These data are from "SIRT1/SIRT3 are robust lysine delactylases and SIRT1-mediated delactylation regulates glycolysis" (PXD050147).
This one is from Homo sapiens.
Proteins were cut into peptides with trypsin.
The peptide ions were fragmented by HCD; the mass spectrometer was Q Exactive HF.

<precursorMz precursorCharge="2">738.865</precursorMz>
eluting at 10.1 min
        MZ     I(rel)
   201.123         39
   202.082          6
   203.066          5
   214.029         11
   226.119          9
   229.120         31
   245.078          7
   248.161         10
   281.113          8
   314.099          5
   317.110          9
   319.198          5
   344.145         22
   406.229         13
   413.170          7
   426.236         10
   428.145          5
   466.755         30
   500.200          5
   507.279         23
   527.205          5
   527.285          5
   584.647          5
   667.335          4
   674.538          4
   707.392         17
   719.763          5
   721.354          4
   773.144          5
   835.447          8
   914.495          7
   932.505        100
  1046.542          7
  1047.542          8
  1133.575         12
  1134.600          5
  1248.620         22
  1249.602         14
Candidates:
1. VEDSNPQK(+72.02)TSATK - strong, 90%
Molecular formula: C60H101N17O26
Explained intensity: 84%
Protein match: Thymocyte nuclear protein 1 (THYN1, Q9P016)
Neutral mass: 1475.715 Da
Residues whose order the peaks leave open: V1-E2, T12-K13
Peak labels:
y8: 932.505
a2: 201.123
b2: 229.120
y8^2: 466.755
y5: 507.279
y11: 1248.620
b3: 344.145
y6: 707.392
y4: 406.229
y10: 1133.575
internal-PQK(+72.02): 426.236
y2: 248.161
internal-DSN: 317.110
internal-PQ: 226.119
y7: 835.447
y9 M+1: 1047.542
internal-ED: 245.078
y8-H2O: 914.495
y9: 1046.542
b4-H2O: 413.170
internal-SN: 202.082
internal-DS: 203.066
b5-H2O: 527.205
y3: 319.198
internal-PQK(+72.02)T: 527.285